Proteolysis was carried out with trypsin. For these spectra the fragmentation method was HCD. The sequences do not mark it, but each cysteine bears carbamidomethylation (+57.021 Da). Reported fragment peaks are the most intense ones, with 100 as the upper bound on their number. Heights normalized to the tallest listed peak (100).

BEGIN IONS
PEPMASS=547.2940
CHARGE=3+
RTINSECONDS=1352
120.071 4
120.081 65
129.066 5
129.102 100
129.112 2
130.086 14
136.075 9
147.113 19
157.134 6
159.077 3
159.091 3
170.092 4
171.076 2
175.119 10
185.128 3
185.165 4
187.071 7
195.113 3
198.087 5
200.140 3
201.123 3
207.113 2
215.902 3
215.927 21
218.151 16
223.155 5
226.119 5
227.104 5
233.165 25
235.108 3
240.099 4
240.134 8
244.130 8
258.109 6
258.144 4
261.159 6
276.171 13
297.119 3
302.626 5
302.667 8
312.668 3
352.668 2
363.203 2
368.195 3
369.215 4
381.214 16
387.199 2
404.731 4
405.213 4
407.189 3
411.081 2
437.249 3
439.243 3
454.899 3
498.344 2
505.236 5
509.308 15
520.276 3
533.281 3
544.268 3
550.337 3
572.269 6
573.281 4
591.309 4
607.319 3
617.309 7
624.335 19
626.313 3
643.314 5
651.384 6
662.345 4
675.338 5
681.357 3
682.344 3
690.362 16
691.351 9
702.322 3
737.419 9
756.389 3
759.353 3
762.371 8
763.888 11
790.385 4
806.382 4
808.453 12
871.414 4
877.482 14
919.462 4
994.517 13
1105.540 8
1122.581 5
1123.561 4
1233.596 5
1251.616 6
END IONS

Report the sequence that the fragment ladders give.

Neutral precursor mass: 1638.860 Da, from m/z 547.2940 at charge 3+.

y-ion series, C-terminus onward, starting at 19.018 (water plus a proton):
y1 147.113: +128.095 = K
y2 218.151: +71.038 = A
y3 381.214: +163.063 = Y
y4 509.308: +128.094 = K
y5 624.335: +115.027 = D
y6 737.419: +113.084 = L/I
y7 808.453: +71.034 = A
y? 994.517: +186.064 = possibly W, or A + D, or E + G (order not shown)
y? 1122.581: +128.064 = Q
y? 1251.616: +129.035 = E
Last y ion to MH+: 388.25 = an open gap

Result: (388.25 Da)EQ(186.064 Da)ALDKYAK, incomplete where a mass is shown. Read L as L or I.

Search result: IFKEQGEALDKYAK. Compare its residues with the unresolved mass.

388.25 = IFK (calculated 388.247)
186.064 = GE (calculated 186.064)
Its calculated mass is 1638.862 Da, and the precursor gives 1638.860.

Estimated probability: 0.99
Annotated peaks:
147.113 y1
218.151 y2
381.214 y3
509.308 y4
624.335 y5
312.668 y5++
737.419 y6
369.215 y6++
808.453 y7
404.731 y7++
994.517 y9
1122.581 y10
1251.616 y11
626.313 y11++
690.362 y12++
763.888 y13++
261.159 b2
129.102 y1-H2O
130.086 y1-NH3
200.140 y2-H2O
201.123 y2-NH3
363.203 y3-H2O
607.319 y5-NH3
1105.540 y10-NH3
1233.596 y11-H2O
617.309 y11-H2O++
681.357 y12-H2O++
233.165 a2
157.134 int. AL-CO
159.077 int. GE-CO
185.128 int. AL
187.071 int. GE
207.113 int. YA-CO
235.108 int. YA
240.099 int. EQ-H2O
240.134 int. KE-H2O
244.130 int. DK
258.109 int. EQ
258.144 int. KE
276.171 int. FK
387.199 int. FKE-H2O
405.213 int. FKE
407.189 int. DKY
520.276 int. LDKY
120.081 Imm-F
136.075 Imm-Y